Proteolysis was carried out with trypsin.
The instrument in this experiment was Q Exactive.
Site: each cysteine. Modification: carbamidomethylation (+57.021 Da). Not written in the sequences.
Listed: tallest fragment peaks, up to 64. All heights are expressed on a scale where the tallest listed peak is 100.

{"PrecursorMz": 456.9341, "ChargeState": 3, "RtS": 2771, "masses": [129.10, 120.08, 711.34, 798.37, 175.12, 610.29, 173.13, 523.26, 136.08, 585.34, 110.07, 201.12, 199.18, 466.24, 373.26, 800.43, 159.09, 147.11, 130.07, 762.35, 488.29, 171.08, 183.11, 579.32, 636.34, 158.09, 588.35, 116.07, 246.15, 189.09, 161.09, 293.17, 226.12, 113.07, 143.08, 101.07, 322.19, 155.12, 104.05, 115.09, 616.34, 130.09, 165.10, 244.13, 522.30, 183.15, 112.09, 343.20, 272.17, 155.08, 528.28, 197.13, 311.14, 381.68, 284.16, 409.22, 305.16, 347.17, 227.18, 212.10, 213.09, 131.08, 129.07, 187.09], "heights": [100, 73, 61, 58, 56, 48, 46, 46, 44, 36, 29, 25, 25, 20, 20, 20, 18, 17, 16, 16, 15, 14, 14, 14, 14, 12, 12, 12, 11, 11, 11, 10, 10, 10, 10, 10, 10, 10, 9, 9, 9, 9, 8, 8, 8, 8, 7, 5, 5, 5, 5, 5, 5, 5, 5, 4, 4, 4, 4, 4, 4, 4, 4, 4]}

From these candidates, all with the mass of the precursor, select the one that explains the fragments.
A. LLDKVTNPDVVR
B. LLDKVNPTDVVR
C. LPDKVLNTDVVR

A - LLDKVTNPDVVR. Matched b and y ions per candidate: 7 for A, 5 for B and 3 for C.

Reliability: 0.99
Fragment ions: 112.09: immonium R-NH3 | 158.09: y1-NH3 | 175.12: y1 | 199.18: a2 | 227.18: b2 | 293.17: y5²⁺ | 343.20: y9³⁺ | 373.26: y3 | 488.29: y4 | 585.34: y5 | 800.43: y7